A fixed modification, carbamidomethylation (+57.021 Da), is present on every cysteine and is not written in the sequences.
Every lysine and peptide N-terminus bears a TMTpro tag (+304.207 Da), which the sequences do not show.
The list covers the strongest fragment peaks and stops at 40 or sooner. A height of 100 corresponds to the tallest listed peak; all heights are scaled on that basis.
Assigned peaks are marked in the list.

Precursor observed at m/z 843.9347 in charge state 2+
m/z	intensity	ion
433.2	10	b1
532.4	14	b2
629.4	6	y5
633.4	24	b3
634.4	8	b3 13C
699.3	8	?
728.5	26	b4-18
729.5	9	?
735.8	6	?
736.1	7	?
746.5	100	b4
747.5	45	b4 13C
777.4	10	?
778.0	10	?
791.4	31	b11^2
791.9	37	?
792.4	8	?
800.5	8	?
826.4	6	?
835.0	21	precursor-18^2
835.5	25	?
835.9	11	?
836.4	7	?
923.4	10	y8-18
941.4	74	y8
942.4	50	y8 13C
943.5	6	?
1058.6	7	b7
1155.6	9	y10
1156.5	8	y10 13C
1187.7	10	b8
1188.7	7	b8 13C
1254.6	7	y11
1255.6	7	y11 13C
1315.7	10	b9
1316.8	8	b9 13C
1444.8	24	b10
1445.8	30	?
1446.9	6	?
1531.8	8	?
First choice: QVTIPSQEQEHS
Match confidence: confident, 99%
Other possibilities: none
Modifications: only the fixed ones; Error: +0.2 ppm; Cleavages seen: 9 of 11; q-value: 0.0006; Precursor neutral mass: 1685.855 Da; Residues whose order the peaks leave open: P5-Q7

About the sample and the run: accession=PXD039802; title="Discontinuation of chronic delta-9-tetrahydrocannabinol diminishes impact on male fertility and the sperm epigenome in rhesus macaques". The sample material stems from Macaca mulatta. Recorded for this sample: run type: fraction series; material: seminal fluid; mixed conditions: pre-THC, moderate THC, heavy THC and post-discontinuation samples plus pooled reference. Digestion of the proteins employed trypsin. MS used: Orbitrap Fusion. Fragment masses are of low resolution, good to about 0.5 m/z.